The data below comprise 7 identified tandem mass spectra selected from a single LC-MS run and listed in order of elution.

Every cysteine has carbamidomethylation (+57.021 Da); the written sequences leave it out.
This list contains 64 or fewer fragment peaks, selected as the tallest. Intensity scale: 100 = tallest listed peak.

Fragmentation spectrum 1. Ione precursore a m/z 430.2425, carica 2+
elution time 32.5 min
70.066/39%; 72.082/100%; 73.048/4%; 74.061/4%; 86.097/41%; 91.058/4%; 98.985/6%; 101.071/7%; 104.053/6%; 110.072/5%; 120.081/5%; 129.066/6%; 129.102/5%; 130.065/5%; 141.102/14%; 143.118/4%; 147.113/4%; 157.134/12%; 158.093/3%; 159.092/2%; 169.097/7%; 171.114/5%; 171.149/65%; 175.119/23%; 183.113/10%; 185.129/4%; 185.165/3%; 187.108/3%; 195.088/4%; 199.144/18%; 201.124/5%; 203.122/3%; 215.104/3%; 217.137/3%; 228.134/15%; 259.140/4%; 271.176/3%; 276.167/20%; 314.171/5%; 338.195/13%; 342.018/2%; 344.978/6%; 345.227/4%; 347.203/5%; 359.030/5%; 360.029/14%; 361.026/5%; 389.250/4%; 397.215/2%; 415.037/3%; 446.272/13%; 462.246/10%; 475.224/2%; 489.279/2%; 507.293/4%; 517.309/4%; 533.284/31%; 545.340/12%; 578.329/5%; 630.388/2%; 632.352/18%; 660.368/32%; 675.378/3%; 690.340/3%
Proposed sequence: GAVVAWTR
Assignment confidence: 99%
Precursor error: -0.9 ppm
Protein match: Short-chain dehydrogenase/reductase (FRAAL3241, Q0RKS0)
Residues: 156-163
Annotated peaks:
70.066/39% ?; 72.082/100% imm(V); 73.048/4% ?; 74.061/4% imm(T); 86.097/41% ?; 91.058/4% ?; 98.985/6% ?; 101.071/7% a2; 104.053/6% ?; 110.072/5% ?; 120.081/5% ?; 129.066/6% b2; 129.102/5% ?; 130.065/5% ?; 141.102/14% ?; 143.118/4% ?; 147.113/4% ?; 157.134/12% ?; 158.093/3% y1-NH3; 159.092/2% imm(W); 169.097/7% ?; 171.114/5% ?; 171.149/65% ?; 175.119/23% y1; 183.113/10% ?; 185.129/4% ?; 185.165/3% ?; 187.108/3% ?; 195.088/4% ?; 199.144/18% ?; 201.124/5% ?; 203.122/3% ?; 215.104/3% ?; 217.137/3% ?; 228.134/15% b3; 259.140/4% y2-NH3; 271.176/3% ?; 276.167/20% y2; 314.171/5% ?; 338.195/13% ?; 342.018/2% ?; 344.978/6% ?; 345.227/4% ?; 347.203/5% ?; 359.030/5% ?; 360.029/14% ?; 361.026/5% ?; 389.250/4% ?; 397.215/2% ?; 415.037/3% ?; 446.272/13% ?; 462.246/10% y3; 475.224/2% ?; 489.279/2% ?; 507.293/4% ?; 517.309/4% ?; 533.284/31% y4; 545.340/12% ?; 578.329/5% ?; 630.388/2% ?; 632.352/18% y5; 660.368/32% ?; 675.378/3% ?; 690.340/3% ?

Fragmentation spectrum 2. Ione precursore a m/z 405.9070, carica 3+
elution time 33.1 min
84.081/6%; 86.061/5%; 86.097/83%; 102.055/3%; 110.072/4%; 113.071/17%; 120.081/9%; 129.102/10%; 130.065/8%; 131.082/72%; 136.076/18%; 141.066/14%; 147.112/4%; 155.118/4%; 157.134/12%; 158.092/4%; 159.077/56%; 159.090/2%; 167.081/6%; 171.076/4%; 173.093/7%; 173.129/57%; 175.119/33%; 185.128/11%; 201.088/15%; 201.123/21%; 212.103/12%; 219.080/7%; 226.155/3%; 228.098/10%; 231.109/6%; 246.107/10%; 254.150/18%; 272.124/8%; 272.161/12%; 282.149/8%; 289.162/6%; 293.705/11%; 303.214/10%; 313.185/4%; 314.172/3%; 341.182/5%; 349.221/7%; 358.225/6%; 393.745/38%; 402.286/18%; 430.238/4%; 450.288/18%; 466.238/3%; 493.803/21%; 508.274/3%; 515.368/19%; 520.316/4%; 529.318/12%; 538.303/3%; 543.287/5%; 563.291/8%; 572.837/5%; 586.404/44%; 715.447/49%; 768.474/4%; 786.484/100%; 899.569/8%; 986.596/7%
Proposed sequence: ASASIAEALVKR
Assignment confidence: 99%
Precursor error: +0.7 ppm
Protein match: VWFA domain-containing protein (FRAAL0748, Q0RSN9)
Residues: 189-200
Annotated peaks:
84.081/6% imm(K-NH3); 86.061/5% ?; 86.097/83% imm(L/I); 102.055/3% imm(E); 110.072/4% ?; 113.071/17% ?; 120.081/9% ?; 129.102/10% ?; 130.065/8% ?; 131.082/72% a2; 136.076/18% ?; 141.066/14% b2-H2O; 147.112/4% ?; 155.118/4% ?; 157.134/12% internal IA-CO; 158.092/4% y1-NH3; 159.077/56% b2; 159.090/2% ?; 167.081/6% ?; 171.076/4% ?; 173.093/7% internal AE-CO; 173.129/57% internal SI-CO; 175.119/33% y1; 185.128/11% internal IA; 201.088/15% internal AE; 201.123/21% internal SI; 212.103/12% b3-H2O; 219.080/7% ?; 226.155/3% ?; 228.098/10% internal SAS-H2O; 231.109/6% ?; 246.107/10% internal SAS; 254.150/18% internal ASI-H2O; 272.124/8% internal AEA; 272.161/12% internal ASI; 282.149/8% ?; 289.162/6% ?; 293.705/11% y5^2; 303.214/10% y2; 313.185/4% ?; 314.172/3% internal IAE; 341.182/5% ?; 349.221/7% y6-H2O^2; 358.225/6% y6^2; 393.745/38% y7^2; 402.286/18% y3; 430.238/4% ?; 450.288/18% y8^2; 466.238/3% ?; 493.803/21% y9^2; 508.274/3% ?; 515.368/19% y4; 520.316/4% y10-H2O^2; 529.318/12% y10^2; 538.303/3% ?; 543.287/5% ?; 563.291/8% ?; 572.837/5% y11^2; 586.404/44% y5; 715.447/49% y6; 768.474/4% y7-H2O; 786.484/100% y7; 899.569/8% y8; 986.596/7% y9

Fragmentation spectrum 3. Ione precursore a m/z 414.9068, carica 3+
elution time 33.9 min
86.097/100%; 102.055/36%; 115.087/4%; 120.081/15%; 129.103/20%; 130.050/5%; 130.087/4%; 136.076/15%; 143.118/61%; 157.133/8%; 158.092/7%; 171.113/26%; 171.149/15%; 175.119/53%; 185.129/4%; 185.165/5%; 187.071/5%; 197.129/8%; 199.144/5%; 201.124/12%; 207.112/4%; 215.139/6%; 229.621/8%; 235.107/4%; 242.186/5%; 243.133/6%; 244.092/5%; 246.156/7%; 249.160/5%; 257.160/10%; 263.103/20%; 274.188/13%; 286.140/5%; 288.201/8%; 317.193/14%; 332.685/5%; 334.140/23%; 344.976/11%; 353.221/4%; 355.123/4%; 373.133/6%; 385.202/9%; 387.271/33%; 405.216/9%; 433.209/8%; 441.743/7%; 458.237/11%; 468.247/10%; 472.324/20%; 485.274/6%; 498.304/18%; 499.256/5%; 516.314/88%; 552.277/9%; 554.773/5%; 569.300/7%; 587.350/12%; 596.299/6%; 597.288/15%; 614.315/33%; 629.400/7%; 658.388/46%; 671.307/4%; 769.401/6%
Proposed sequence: KLENEIELVR
Assignment confidence: 99%
Precursor error: +0.5 ppm
Protein match: Uncharacterized protein (FRAAL2220, Q0RNL7)
Residues: 67-76
Annotated peaks:
86.097/100% imm(L/I); 102.055/36% imm(E); 115.087/4% ?; 120.081/15% ?; 129.103/20% ?; 130.050/5% ?; 130.087/4% ?; 136.076/15% ?; 143.118/61% ?; 157.133/8% ?; 158.092/7% y1-NH3; 171.113/26% ?; 171.149/15% ?; 175.119/53% y1; 185.129/4% ?; 185.165/5% ?; 187.071/5% ?; 197.129/8% ?; 199.144/5% ?; 201.124/12% ?; 207.112/4% ?; 215.139/6% internal LE-CO; 229.621/8% ?; 235.107/4% ?; 242.186/5% b2; 243.133/6% internal LE; 244.092/5% internal EN; 246.156/7% ?; 249.160/5% ?; 257.160/10% y2-NH3; 263.103/20% ?; 274.188/13% y2; 286.140/5% ?; 288.201/8% ?; 317.193/14% ?; 332.685/5% ?; 334.140/23% ?; 344.976/11% ?; 353.221/4% b3-H2O; 355.123/4% internal ENE-H2O; 373.133/6% internal ENE; 385.202/9% ?; 387.271/33% y3; 405.216/9% ?; 433.209/8% ?; 441.743/7% ?; 458.237/11% ?; 468.247/10% b4-NH3; 472.324/20% ?; 485.274/6% b4; 498.304/18% y4-H2O; 499.256/5% ?; 516.314/88% y4; 552.277/9% ?; 554.773/5% ?; 569.300/7% ?; 587.350/12% ?; 596.299/6% b5-H2O; 597.288/15% b5-NH3; 614.315/33% b5; 629.400/7% y5; 658.388/46% ?; 671.307/4% ?; 769.401/6% ?

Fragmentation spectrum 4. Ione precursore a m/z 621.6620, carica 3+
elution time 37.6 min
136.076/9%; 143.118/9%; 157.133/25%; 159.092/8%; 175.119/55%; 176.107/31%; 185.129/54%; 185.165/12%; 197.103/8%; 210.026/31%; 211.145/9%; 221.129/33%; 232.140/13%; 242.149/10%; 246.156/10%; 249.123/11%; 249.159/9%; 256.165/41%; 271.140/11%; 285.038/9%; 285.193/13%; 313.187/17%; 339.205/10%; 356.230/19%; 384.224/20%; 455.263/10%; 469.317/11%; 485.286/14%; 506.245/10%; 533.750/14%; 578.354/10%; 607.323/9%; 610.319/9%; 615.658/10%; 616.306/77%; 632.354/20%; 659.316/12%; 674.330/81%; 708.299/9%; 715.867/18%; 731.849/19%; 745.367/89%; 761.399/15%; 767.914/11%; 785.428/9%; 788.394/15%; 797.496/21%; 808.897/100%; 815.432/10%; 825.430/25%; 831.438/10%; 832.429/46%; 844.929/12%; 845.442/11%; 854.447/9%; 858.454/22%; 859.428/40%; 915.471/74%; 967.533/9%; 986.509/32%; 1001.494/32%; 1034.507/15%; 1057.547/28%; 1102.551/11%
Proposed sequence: GRDSYETTRPLGELLR
Assignment confidence: 90%
Precursor error: -0.2 ppm
Protein match: Phosphoketolase (FRAAL3470, Q0RK45)
Residues: 414-429
Annotated peaks:
136.076/9% imm(Y); 143.118/9% ?; 157.133/25% ?; 159.092/8% ?; 175.119/55% y1; 176.107/31% ?; 185.129/54% ?; 185.165/12% ?; 197.103/8% b2-NH3; 210.026/31% ?; 211.145/9% ?; 221.129/33% ?; 232.140/13% ?; 242.149/10% ?; 246.156/10% ?; 249.123/11% ?; 249.159/9% ?; 256.165/41% ?; 271.140/11% ?; 285.038/9% ?; 285.193/13% ?; 313.187/17% ?; 339.205/10% ?; 356.230/19% ?; 384.224/20% ?; 455.263/10% ?; 469.317/11% ?; 485.286/14% ?; 506.245/10% ?; 533.750/14% b9^2; 578.354/10% y10^2; 607.323/9% ?; 610.319/9% ?; 615.658/10% parent-H2O^3; 616.306/77% ?; 632.354/20% ?; 659.316/12% ?; 674.330/81% ?; 708.299/9% b6; 715.867/18% ?; 731.849/19% b13^2; 745.367/89% ?; 761.399/15% ?; 767.914/11% y13^2; 785.428/9% ?; 788.394/15% b14^2; 797.496/21% y7; 808.897/100% ?; 815.432/10% ?; 825.430/25% y14^2; 831.438/10% ?; 832.429/46% ?; 844.929/12% b15^2; 845.442/11% ?; 854.447/9% ?; 858.454/22% ?; 859.428/40% ?; 915.471/74% ?; 967.533/9% ?; 986.509/32% ?; 1001.494/32% ?; 1034.507/15% ?; 1057.547/28% ?; 1102.551/11% ?

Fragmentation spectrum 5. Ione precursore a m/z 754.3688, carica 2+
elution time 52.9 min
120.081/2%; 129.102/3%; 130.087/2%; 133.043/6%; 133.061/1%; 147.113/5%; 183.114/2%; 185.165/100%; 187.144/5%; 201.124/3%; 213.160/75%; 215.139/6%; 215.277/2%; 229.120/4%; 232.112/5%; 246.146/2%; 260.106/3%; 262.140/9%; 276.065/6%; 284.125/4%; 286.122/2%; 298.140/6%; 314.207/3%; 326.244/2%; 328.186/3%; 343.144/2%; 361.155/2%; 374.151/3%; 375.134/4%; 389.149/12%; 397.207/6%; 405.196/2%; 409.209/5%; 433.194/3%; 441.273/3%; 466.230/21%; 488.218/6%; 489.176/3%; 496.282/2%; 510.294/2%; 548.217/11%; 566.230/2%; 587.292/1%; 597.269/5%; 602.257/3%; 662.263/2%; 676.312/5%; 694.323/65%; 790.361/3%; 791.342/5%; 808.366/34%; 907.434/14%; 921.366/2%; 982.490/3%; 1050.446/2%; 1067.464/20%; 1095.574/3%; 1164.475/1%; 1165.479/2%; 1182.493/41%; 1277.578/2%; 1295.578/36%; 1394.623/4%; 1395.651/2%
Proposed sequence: IVIDCVNPMGFDK
Assignment confidence: 99%
Precursor error: +1.3 ppm
Protein match: Oxidoreductase (FRAAL5173, Q0RFD3)
Residues: 103-115
Annotated peaks:
120.081/2% imm(F); 129.102/3% y1-H2O; 130.087/2% y1-NH3; 133.043/6% imm(C(cam)); 133.061/1% ?; 147.113/5% y1; 183.114/2% ?; 185.165/100% a2; 187.144/5% ?; 201.124/3% internal ID-CO; 213.160/75% b2; 215.139/6% ?; 215.277/2% ?; 229.120/4% internal ID; 232.112/5% internal CV-CO; 246.146/2% ?; 260.106/3% internal CV; 262.140/9% y2; 276.065/6% internal DC; 284.125/4% ?; 286.122/2% internal PMG; 298.140/6% ?; 314.207/3% ?; 326.244/2% b3; 328.186/3% internal VID; 343.144/2% internal NPM; 361.155/2% ?; 374.151/3% internal CVN; 375.134/4% internal DCV; 389.149/12% internal IDC; 397.207/6% ?; 405.196/2% ?; 409.209/5% y3; 433.194/3% internal PMGF; 441.273/3% b4; 466.230/21% y4; 488.218/6% internal VIDC; 489.176/3% internal DCVN; 496.282/2% ?; 510.294/2% ?; 548.217/11% internal PMGFD; 566.230/2% ?; 587.292/1% ?; 597.269/5% y5; 602.257/3% ?; 662.263/2% ?; 676.312/5% y6-H2O; 694.323/65% y6; 790.361/3% y7-H2O; 791.342/5% y7-NH3; 808.366/34% y7; 907.434/14% y8; 921.366/2% ?; 982.490/3% ?; 1050.446/2% y9-NH3; 1067.464/20% y9; 1095.574/3% ?; 1164.475/1% y10-H2O; 1165.479/2% ?; 1182.493/41% y10; 1277.578/2% ?; 1295.578/36% y11; 1394.623/4% ?; 1395.651/2% ?

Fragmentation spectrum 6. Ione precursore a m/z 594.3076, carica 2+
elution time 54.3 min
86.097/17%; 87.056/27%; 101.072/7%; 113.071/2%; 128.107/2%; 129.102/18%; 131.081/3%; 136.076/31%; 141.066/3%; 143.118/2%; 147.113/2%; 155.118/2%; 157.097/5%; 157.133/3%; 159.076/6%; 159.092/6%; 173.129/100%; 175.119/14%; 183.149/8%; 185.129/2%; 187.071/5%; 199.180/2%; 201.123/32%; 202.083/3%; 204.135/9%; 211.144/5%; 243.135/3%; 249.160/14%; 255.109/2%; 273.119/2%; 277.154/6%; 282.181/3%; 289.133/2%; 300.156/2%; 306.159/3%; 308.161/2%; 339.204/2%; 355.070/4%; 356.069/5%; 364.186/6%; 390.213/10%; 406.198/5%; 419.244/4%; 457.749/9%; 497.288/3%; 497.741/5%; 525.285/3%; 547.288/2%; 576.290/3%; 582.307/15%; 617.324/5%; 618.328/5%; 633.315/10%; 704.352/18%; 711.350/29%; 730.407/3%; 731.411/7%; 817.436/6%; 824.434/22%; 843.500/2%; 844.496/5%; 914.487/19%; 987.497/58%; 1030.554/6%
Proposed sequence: TVYLEYLMR
Assignment confidence: 99%
Precursor error: -4.2 ppm
Protein match: Demethylmenaquinone methyltransferase (menG, Q0RRX2)
Residues: 221-229
Annotated peaks:
86.097/17% imm(L/I); 87.056/27% ?; 101.072/7% ?; 113.071/2% ?; 128.107/2% ?; 129.102/18% ?; 131.081/3% ?; 136.076/31% imm(Y); 141.066/3% ?; 143.118/2% ?; 147.113/2% ?; 155.118/2% ?; 157.097/5% ?; 157.133/3% ?; 159.076/6% ?; 159.092/6% ?; 173.129/100% a2; 175.119/14% y1; 183.149/8% ?; 185.129/2% ?; 187.071/5% ?; 199.180/2% ?; 201.123/32% b2; 202.083/3% ?; 204.135/9% ?; 211.144/5% ?; 243.135/3% internal LE; 249.160/14% internal YL-CO; 255.109/2% ?; 273.119/2% ?; 277.154/6% internal YL; 282.181/3% ?; 289.133/2% y2-NH3; 300.156/2% ?; 306.159/3% y2; 308.161/2% ?; 339.204/2% ?; 355.070/4% ?; 356.069/5% ?; 364.186/6% b3; 390.213/10% ?; 406.198/5% internal YLE; 419.244/4% y3; 457.749/9% ?; 497.288/3% ?; 497.741/5% ?; 525.285/3% ?; 547.288/2% ?; 576.290/3% ?; 582.307/15% y4; 617.324/5% ?; 618.328/5% ?; 633.315/10% ?; 704.352/18% ?; 711.350/29% y5; 730.407/3% ?; 731.411/7% ?; 817.436/6% ?; 824.434/22% y6; 843.500/2% ?; 844.496/5% ?; 914.487/19% ?; 987.497/58% y7; 1030.554/6% ?

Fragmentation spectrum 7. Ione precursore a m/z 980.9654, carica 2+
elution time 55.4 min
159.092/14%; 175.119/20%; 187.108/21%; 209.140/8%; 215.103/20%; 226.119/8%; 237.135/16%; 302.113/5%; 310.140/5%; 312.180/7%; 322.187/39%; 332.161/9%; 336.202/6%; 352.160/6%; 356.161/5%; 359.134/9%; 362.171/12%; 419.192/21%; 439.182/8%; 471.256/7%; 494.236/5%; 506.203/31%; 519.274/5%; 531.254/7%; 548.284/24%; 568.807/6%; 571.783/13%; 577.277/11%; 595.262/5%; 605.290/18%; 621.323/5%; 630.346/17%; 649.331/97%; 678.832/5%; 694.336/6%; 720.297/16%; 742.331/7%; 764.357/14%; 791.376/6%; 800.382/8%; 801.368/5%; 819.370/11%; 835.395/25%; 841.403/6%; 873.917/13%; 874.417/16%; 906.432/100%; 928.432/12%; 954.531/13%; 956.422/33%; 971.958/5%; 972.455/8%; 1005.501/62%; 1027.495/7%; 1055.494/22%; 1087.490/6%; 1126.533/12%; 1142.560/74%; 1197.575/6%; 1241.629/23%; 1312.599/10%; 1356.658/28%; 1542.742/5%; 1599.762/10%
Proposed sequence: DVFGWDVHVAADTPEFR
Assignment confidence: 99%
Precursor error: +2.4 ppm
Protein match: Hydroxylase (FRAAL0383, Q0RTN9)
Residues: 159-175
Annotated peaks:
159.092/14% imm(W); 175.119/20% y1; 187.108/21% a2; 209.140/8% internal VH-CO; 215.103/20% b2; 226.119/8% ?; 237.135/16% internal VH; 302.113/5% internal WD; 310.140/5% ?; 312.180/7% ?; 322.187/39% y2; 332.161/9% ?; 336.202/6% internal VHV; 352.160/6% internal DVH; 356.161/5% ?; 359.134/9% internal GWD; 362.171/12% b3; 419.192/21% b4; 439.182/8% ?; 471.256/7% ?; 494.236/5% ?; 506.203/31% internal FGWD; 519.274/5% ?; 531.254/7% y4-NH3; 548.284/24% y4; 568.807/6% ?; 571.783/13% y10^2; 577.277/11% ?; 595.262/5% ?; 605.290/18% ?; 621.323/5% y11^2; 630.346/17% ?; 649.331/97% y5; 678.832/5% y12^2; 694.336/6% ?; 720.297/16% b6; 742.331/7% ?; 764.357/14% y6; 791.376/6% y14-H2O^2; 800.382/8% y14^2; 801.368/5% ?; 819.370/11% b7; 835.395/25% y7; 841.403/6% ?; 873.917/13% y15^2; 874.417/16% y15^2 M+1; 906.432/100% y8; 928.432/12% a8; 954.531/13% ?; 956.422/33% b8; 971.958/5% parent-H2O^2; 972.455/8% parent-NH3^2; 1005.501/62% y9; 1027.495/7% a9; 1055.494/22% b9; 1087.490/6% ?; 1126.533/12% b10; 1142.560/74% y10; 1197.575/6% b11; 1241.629/23% y11; 1312.599/10% b12; 1356.658/28% y12; 1542.742/5% y13; 1599.762/10% y14

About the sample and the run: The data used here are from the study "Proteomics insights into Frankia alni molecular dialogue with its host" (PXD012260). The sample analysed here came from Frankia alni ACN14a. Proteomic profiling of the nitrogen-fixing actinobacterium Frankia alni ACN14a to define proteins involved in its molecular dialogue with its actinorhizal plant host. Sample conditions: strain: ACN14a. The peptides result from digestion with trypsin. Spectra from Q Exactive.